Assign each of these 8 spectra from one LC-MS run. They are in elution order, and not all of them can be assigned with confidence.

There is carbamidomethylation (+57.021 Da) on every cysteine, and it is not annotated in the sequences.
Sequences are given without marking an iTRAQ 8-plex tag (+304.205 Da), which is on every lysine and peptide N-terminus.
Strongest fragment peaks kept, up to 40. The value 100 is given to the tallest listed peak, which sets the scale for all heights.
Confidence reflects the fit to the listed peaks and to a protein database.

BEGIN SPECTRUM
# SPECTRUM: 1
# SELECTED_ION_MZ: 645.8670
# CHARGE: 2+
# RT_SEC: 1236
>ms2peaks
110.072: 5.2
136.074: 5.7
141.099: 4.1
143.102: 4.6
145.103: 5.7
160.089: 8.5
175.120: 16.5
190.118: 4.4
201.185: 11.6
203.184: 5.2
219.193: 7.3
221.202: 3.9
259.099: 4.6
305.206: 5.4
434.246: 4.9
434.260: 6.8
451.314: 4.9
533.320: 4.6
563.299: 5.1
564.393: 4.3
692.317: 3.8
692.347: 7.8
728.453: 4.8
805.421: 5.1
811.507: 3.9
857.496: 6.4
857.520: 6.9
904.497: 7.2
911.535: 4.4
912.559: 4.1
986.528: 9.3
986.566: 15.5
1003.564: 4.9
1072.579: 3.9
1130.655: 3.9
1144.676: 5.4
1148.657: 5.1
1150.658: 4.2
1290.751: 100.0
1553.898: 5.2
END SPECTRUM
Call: EEELVVLR
Match confidence: 95%
Mods: only the fixed ones
Backbone bonds with an ion: 7 of 7
Protein: Lipoxygenase (Ahy_A09g045482, A0A445BMH6)
Fragment matches:
175.120 → y(1)+
692.347 → b(3)+
904.497 → b(5)+
857.520 → y(7)+
434.260 → b(1)+
563.299 → b(2)+
805.421 → b(4)+
1003.564 → b(6)+
728.453 → y(6)+

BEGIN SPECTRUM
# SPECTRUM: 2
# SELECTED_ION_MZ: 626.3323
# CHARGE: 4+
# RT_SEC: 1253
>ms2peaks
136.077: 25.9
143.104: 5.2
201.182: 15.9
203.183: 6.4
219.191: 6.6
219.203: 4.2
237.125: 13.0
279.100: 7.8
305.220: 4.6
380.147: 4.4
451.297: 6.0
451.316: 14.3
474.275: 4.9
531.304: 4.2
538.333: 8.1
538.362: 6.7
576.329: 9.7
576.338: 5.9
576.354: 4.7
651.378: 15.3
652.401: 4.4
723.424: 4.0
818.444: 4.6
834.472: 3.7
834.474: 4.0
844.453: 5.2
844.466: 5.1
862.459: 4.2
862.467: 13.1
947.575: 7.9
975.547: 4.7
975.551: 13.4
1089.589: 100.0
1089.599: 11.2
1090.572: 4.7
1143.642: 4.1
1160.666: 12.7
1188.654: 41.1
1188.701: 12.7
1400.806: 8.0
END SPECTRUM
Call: unassigned

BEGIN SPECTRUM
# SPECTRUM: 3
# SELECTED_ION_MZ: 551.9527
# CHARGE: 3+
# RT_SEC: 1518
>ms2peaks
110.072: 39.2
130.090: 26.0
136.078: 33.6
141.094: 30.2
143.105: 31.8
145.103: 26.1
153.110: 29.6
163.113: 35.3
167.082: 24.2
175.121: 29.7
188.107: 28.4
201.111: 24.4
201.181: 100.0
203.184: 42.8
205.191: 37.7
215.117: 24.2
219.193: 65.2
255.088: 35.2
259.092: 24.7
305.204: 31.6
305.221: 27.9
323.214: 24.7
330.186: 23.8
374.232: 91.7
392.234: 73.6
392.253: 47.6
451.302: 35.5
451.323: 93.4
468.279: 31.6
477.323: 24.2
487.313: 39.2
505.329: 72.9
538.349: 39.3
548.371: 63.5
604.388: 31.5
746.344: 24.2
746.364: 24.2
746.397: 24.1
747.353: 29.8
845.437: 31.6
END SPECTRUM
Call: no reliable match

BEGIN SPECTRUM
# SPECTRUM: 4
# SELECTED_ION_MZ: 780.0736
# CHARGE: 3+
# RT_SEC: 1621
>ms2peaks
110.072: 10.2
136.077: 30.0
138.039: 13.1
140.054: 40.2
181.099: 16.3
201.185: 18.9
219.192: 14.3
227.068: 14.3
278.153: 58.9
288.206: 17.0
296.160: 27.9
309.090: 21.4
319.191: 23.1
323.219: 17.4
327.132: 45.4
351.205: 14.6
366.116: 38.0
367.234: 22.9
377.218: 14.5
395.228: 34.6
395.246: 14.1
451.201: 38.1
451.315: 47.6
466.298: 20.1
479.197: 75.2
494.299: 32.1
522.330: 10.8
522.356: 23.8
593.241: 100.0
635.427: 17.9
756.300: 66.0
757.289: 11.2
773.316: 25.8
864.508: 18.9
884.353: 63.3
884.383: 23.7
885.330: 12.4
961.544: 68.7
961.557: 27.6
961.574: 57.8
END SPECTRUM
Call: no confident match

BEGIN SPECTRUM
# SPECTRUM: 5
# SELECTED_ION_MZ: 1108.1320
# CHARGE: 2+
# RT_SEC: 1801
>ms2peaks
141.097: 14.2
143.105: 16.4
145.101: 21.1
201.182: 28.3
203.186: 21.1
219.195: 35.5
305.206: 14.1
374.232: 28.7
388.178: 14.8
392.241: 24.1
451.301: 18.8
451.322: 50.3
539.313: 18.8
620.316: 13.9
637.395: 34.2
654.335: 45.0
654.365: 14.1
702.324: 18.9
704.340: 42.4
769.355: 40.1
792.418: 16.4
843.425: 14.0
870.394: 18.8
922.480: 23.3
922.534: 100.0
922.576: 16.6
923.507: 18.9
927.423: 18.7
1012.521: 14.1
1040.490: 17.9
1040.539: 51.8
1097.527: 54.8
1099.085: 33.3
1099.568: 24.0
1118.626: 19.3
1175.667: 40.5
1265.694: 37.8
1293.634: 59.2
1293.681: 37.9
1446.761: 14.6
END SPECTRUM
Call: no peptide assigned

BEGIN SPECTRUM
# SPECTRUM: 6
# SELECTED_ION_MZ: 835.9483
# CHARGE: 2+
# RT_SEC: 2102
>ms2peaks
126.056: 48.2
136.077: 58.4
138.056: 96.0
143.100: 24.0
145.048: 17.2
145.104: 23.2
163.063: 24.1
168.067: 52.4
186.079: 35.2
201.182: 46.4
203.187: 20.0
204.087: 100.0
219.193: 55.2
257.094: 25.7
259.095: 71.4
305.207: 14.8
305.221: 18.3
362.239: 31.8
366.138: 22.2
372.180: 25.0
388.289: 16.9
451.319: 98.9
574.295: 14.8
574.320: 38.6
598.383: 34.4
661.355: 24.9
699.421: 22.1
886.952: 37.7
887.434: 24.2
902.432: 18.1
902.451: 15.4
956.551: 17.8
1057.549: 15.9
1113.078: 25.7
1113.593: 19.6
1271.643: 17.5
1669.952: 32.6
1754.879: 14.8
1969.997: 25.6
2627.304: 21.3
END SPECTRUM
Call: unassigned

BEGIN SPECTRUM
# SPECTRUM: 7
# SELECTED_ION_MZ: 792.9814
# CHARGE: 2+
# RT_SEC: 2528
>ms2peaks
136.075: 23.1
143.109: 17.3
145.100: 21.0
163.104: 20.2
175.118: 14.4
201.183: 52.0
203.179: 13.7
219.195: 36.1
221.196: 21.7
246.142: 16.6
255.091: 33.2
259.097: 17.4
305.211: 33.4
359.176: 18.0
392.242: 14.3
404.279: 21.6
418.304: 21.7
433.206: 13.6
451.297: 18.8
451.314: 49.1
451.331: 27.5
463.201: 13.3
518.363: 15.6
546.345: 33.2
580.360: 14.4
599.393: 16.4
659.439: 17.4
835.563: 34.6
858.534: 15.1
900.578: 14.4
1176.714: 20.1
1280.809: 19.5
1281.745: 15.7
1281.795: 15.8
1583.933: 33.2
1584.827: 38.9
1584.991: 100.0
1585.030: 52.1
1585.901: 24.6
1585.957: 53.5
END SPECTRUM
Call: LQILQSFK
Match confidence: 55%
Fragment matches:
1584.991 → precursor+
451.314 → y(1)+
305.211 → cleaved tag
546.345 → b(2)+
418.304 → b(1)+
659.439 → b(3)+
518.363 → a(2)+
900.578 → b(5)+

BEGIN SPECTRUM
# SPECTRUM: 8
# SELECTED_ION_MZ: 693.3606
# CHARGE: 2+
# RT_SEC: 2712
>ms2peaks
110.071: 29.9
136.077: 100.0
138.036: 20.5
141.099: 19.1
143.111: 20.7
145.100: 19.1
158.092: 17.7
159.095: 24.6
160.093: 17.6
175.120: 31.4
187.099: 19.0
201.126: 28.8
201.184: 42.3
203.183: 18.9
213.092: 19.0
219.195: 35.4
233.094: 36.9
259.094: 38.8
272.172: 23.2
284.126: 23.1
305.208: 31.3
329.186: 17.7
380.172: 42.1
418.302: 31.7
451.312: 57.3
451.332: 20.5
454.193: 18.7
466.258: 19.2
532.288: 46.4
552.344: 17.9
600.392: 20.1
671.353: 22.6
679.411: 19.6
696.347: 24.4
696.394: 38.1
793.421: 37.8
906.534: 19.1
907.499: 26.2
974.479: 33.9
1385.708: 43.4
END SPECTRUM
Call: no peptide assigned

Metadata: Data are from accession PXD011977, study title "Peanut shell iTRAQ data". The sample was taken from Arachis hypogaea. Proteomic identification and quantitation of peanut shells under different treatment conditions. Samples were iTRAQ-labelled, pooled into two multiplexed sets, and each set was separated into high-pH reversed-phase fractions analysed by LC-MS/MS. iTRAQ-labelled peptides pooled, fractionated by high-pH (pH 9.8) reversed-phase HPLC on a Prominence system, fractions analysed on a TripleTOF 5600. Enzyme: trypsin. Run on TripleTOF 5600.